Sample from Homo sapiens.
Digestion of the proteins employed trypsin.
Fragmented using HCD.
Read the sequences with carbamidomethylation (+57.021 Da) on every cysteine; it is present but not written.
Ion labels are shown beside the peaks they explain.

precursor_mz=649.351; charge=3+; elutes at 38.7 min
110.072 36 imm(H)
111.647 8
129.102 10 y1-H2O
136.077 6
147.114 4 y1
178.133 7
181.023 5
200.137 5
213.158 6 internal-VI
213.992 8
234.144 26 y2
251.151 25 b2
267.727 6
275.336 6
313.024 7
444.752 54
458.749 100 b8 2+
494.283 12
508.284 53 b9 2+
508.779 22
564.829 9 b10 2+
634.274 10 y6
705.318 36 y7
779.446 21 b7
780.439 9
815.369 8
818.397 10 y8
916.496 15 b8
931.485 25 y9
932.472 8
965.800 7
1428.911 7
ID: HLARLGMHVIIAGNNDSK [99%]
Elemental formula: C83H140N28O24S; Bond coverage: 9 of 17; Measured neutral mass: 1945.031 Da; Order not fixed by the main ion series: H1-L2, A3-M7, G13-D16